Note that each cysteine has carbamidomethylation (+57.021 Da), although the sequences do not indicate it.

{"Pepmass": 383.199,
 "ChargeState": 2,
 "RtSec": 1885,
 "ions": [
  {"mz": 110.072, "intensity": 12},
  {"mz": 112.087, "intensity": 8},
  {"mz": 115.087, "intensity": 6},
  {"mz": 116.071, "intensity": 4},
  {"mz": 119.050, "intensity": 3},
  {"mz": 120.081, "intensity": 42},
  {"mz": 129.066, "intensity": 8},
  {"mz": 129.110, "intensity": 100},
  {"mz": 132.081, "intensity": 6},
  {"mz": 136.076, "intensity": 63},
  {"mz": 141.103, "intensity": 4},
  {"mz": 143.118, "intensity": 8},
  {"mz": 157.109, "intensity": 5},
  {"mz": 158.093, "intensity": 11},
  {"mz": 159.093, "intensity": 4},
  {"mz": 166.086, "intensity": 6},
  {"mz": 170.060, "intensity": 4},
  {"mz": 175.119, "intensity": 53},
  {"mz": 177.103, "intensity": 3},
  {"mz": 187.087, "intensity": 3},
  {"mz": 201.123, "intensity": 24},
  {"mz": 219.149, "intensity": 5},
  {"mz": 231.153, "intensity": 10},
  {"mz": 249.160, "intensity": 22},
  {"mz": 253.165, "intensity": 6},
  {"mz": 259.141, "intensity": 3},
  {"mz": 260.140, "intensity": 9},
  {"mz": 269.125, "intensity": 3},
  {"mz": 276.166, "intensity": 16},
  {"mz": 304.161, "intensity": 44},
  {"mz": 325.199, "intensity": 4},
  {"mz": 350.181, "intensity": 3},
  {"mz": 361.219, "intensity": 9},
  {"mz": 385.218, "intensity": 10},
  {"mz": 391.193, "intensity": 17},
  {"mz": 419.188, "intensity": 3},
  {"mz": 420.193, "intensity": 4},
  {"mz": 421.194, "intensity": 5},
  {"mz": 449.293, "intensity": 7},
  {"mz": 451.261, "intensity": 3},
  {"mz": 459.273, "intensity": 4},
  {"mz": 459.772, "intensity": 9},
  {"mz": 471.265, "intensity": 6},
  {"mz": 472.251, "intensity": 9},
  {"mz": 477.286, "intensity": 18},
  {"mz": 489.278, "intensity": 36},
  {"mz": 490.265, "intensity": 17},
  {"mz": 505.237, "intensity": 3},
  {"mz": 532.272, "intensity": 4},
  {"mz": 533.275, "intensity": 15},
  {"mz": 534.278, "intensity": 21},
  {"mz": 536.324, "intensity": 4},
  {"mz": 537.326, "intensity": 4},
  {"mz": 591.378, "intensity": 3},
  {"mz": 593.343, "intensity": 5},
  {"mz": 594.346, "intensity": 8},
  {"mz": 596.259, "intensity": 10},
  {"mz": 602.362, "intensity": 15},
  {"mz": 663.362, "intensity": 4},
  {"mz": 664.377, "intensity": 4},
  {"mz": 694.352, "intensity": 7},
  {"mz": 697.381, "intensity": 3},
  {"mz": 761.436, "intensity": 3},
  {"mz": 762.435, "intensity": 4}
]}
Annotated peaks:
* 175.119 = y1 +R
* 304.161 = y2 +E
* 391.193 = y3 +S
* 490.265 = y4 +V
* 694.352 = y6 +GF
* 129.066 = b2 +AG
* 157.109 = y1-18
* 158.093 = y1-17
* 472.251 = y4-18
* 112.087 = R-17 immonium
* 120.081 = F immonium
Sequences that fit:
* AGFVSER	near certain
Monoisotopic mass: 764.3817 Da
Backbone bonds with an ion: 6 of 6
Specificity: one end was not made by the enzyme

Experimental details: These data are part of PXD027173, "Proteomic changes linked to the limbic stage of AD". Sample: Homo sapiens. Recorded for this sample: material: brain tissue, entorhinal cortex; clinical group: Alzheimer's disease (Braak stage III-IV); extract: NAS-d3 chemical acetylation, unenriched peptides (global proteome and acetylome). Digested with trypsin. Instrument: Q Exactive HF (fragmentation by HCD).